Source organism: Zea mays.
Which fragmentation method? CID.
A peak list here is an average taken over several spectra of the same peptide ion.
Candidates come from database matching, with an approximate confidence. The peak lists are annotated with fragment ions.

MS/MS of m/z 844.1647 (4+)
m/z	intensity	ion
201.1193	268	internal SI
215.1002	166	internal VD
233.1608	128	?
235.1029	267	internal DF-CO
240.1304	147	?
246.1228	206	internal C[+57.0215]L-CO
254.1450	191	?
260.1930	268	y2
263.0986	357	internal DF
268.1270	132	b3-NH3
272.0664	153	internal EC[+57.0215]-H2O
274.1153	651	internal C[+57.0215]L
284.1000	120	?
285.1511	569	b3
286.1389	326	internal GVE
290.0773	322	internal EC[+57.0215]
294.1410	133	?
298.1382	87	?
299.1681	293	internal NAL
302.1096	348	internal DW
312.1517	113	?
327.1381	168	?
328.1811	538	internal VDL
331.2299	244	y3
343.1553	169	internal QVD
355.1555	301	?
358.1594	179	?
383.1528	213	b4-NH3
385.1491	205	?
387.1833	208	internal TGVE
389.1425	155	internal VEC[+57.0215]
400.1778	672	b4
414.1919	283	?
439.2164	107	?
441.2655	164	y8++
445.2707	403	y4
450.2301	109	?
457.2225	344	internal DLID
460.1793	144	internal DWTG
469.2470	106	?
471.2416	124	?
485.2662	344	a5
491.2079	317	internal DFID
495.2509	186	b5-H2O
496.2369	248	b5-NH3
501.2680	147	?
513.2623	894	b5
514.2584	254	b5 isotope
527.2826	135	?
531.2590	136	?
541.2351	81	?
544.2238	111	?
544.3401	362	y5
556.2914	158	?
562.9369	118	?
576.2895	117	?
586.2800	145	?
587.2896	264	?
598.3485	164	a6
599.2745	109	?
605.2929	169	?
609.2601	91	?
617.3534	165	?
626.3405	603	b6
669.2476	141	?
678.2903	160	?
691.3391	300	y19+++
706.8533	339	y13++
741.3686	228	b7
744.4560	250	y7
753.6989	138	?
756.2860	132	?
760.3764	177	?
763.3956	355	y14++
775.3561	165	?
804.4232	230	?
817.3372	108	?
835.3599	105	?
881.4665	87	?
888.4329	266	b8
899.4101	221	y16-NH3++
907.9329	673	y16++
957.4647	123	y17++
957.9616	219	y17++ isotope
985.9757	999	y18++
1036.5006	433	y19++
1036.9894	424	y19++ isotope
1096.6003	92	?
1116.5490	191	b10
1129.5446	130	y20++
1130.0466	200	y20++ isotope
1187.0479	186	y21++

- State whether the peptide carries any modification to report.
  Yes, it has carbamidomethylation on C16.

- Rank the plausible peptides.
  GQVDLIDFIDWTGVEC[+57.0215]LNQDSSHSIVNALK
Assignment confidence: secure, 99%

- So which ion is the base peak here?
  m/z 985.9757 is labelled y18++, which refers to the last 18 residues (GVECLNQDSSHSIVNALK), charge 2+.

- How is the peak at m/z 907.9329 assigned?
  m/z 907.9329 represents y16++, namely the last 16 residues (ECLNQDSSHSIVNALK), charge 2+.